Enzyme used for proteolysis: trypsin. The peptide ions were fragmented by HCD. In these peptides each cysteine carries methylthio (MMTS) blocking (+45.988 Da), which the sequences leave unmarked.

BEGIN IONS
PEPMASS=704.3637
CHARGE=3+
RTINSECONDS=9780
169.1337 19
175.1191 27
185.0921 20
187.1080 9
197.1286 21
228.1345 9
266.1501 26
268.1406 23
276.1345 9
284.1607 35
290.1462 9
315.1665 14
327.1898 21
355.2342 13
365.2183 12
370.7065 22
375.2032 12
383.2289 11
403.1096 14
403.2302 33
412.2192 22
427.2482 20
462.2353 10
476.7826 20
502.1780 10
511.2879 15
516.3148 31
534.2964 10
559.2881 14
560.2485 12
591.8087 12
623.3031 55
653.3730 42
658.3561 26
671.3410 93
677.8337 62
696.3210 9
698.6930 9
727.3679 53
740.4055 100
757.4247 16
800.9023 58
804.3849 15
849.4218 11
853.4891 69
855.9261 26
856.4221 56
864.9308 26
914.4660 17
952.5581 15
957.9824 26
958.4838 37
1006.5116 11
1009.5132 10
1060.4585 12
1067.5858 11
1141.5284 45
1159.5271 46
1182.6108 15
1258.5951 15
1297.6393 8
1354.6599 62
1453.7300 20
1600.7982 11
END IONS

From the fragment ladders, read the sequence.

Precursor (3+) at m/z 704.3637: neutral mass 2110.069 Da.

Beginning at water plus a proton (19.018), read the y ions from the C-terminus:
y1 175.1191: +156.1013 = R
y2 290.1462: +115.0271 = D
y3 403.2302: +113.0840 = L/I
y4 516.3148: +113.0846 = L/I
y5 653.3730: +137.0582 = H
y6 740.4055: +87.0325 = S
y7 853.4891: +113.0836 = L/I
y8 952.5581: +99.0690 = V
y9 1067.5858: +115.0277 = D
y10 1182.6108: +115.0250 = D
y11 1297.6393: +115.0285 = D
y12 1354.6599: +57.0206 = G
y13 1453.7300: +99.0701 = V
y14 1600.7982: +147.0682 = F
Delta (MH+ - last y): 510.28 = residues not identified by this step

The b series is read from the N-terminus and starts from a proton (1.007):
b2 197.1286: +196.1213 = a gap, perhaps P + V
b3 284.1607: +87.0321 = S
b4 383.2289: +99.0682 = V
b5 511.2879: +128.0590 = Q
b6 658.3561: +147.0682 = F
b7 757.4247: +99.0686 = V
b(n) 1159.5271: +402.1024 = residues not identified by this step
b(n) 1258.5951: +99.0680 = V

These singly charged ions give only part of the sequence: <gap 196.1213>SVQFVGDDDVLSHLLDR. Each L may be isoleucine.

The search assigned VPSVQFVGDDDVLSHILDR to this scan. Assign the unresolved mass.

- VP: calculated 196.121, observed 196.1213
Peptide mass: 2110.069 Da (calculated).

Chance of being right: 0.99
Peak identities:
169.1337,a2+
175.1191,y1+
185.0921,int(PS)
187.1080,int(SV)
197.1286,b2+
228.1345,int(VQ)
266.1501,b3-H2O+
276.1345,int(QF)
284.1607,b3+
290.1462,y2+
315.1665,int(SVQ)
327.1898,y5++
355.2342,a4+
365.2183,b4-H2O+
370.7065,y6++
375.2032,int(VQF)
383.2289,b4+
403.1096,int(GDDD)
403.2302,y3+
412.2192,int(PSVQ)
427.2482,y7++
462.2353,int(SVQF)
476.7826,y8++
511.2879,b5+
516.3148,y4+
534.2964,y9++
559.2881,int(PSVQF)
591.8087,y10++
653.3730,y5+
658.3561,b6+
671.3410,y18+++
677.8337,y12++
698.6930,precursor-NH3+++
727.3679,y13++
740.4055,y6+
757.4247,b7+
800.9023,y14++
853.4891,y7+
855.9261,y15-H2O++
856.4221,y15-NH3++
864.9308,y15++
914.4660,y16++
952.5581,y8+
957.9824,y17++
958.4838,y17++ M+1
1006.5116,y18++
1067.5858,y9+
1159.5271,b11+
1182.6108,y10+
1258.5951,b12+
1297.6393,y11+
1354.6599,y12+
1453.7300,y13+
1600.7982,y14+